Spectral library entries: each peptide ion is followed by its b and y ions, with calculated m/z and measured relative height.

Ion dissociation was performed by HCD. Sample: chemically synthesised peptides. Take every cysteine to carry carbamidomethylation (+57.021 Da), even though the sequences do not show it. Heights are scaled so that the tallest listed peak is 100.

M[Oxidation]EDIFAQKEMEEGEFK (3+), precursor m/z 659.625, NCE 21
147.113 4 y1+
277.085 22 b2+
294.181 18 y2+
392.112 14 b3+
480.245 7 y4+
505.196 20 b4+
554.753 13 b9++
563.758 19 y9++
609.288 7 y5+
627.787 20 y10++
663.306 32 y11++
736.840 84 y12++
738.330 26 y6+
793.382 40 y13++
842.347 8 b14++
850.895 100 y14++
869.371 15 y7+
915.417 32 y15++
998.414 19 y8+

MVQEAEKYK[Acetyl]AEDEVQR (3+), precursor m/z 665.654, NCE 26
175.119 3 y1+
231.116 21 b2+
303.178 5 y2+
359.175 11 b3+
402.246 6 y3+
423.701 1 y7++
488.217 6 b4+
508.754 3 y8++
531.289 10 y4+
559.254 3 b5+
575.284 4 b9++
590.286 3 y9++
646.315 16 y5+
654.333 13 y10++
688.297 1 b6+
718.854 18 y11++
754.373 41 y12++
775.358 15 y6+
818.894 74 y13++
846.395 27 y7+
882.924 100 y14++
932.458 20 y15++
1016.501 8 y8+
1179.564 8 y9+
1307.659 2 y10+

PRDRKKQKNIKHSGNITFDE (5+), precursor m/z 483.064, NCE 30
148.060 64 y1+
254.161 2 b2+
263.087 18 y2+
369.188 3 b3+
384.563 2 b9+++
464.956 3 b11+++
510.643 3 b12+++
519.320 2 b8++
539.653 4 b13+++
558.661 5 b14+++
576.341 5 b9++
596.675 100 b15+++
632.883 4 b10++
634.370 70 b16+++
653.384 12 b5+
668.052 56 b17+++
696.931 10 b11++
717.075 4 b18+++

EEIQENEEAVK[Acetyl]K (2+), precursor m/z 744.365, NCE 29
147.113 25 y1+
259.092 100 b2+
317.218 89 y2+
372.177 15 b3+
416.287 30 y3+
487.324 35 y4+
500.235 7 b4+
558.780 13 y9++
615.322 13 y10++
616.366 28 y5+
629.278 5 b5+
743.321 3 b6+
745.409 24 y6+
859.452 67 y7+
872.363 2 b7+
988.495 95 y8+
1072.443 2 b9+
1116.553 60 y9+
1229.637 21 y10+